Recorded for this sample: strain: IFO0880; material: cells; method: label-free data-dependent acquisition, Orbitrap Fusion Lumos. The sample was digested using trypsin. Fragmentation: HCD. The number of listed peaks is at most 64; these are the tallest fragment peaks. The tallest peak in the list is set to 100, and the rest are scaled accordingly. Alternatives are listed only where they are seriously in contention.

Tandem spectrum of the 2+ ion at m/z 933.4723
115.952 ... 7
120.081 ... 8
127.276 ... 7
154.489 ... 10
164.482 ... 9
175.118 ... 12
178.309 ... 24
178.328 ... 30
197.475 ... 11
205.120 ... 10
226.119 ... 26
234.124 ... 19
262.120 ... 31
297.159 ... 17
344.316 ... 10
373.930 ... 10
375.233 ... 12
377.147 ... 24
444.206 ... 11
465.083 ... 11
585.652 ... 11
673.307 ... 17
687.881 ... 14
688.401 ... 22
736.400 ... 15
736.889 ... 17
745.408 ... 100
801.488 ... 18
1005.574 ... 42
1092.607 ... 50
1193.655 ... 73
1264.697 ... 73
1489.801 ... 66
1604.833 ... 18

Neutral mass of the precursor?
A neutral mass of 1864.930 Da follows from (m/z − 1.00728) × 2.

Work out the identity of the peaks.
immonium F (120.08) | y(1) (175.12) | int. PQ (226.12) | a(2) (234.12) | b(2) (262.12) | int. PQA (297.16) | y(3) (375.23) | b(3) (377.15) | y(13)-H2O 2+ (687.88) | y(6) (688.40) | y(14)-H2O 2+ (736.40) | y(14)-NH3 2+ (736.89) | y(14) 2+ (745.41) | y(7) (801.49) | y(9) (1005.57) | y(10) (1092.61) | y(11) (1193.66) | y(12) (1264.70) | y(14) (1489.80) | y(15) (1604.83)

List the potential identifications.
NFDPQATSGFIAIESIR
Posterior probability: 0.99